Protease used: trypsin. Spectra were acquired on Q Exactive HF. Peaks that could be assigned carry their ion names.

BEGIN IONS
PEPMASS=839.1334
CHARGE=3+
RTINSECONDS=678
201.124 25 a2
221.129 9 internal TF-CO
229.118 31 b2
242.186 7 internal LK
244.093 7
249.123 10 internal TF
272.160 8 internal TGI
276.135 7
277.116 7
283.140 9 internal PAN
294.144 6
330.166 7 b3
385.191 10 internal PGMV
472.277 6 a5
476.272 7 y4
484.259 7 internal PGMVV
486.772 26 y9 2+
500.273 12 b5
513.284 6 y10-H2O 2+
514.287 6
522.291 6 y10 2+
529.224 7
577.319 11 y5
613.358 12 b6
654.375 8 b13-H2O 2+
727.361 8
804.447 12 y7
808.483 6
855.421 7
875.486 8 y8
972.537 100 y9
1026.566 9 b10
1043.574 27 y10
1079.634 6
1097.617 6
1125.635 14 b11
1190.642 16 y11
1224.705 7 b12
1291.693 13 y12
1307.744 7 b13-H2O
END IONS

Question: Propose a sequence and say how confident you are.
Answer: VETGILKPGMVVTFAPANLTTEVK
Confidence in the match: 99%

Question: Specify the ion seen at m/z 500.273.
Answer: The identity of the m/z 500.273 peak is b5: the first 5 residues (VETGI), charge 1+.

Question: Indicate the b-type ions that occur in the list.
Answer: b2, b3, b5, b6, b10, b11 and b12.

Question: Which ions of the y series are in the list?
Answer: y4, y5, y7, y8, y9, y10, y11 and y12.

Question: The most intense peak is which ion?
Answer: Identity of m/z 972.537: y9 - the last 9 residues (PANLTTEVK), charge 1+.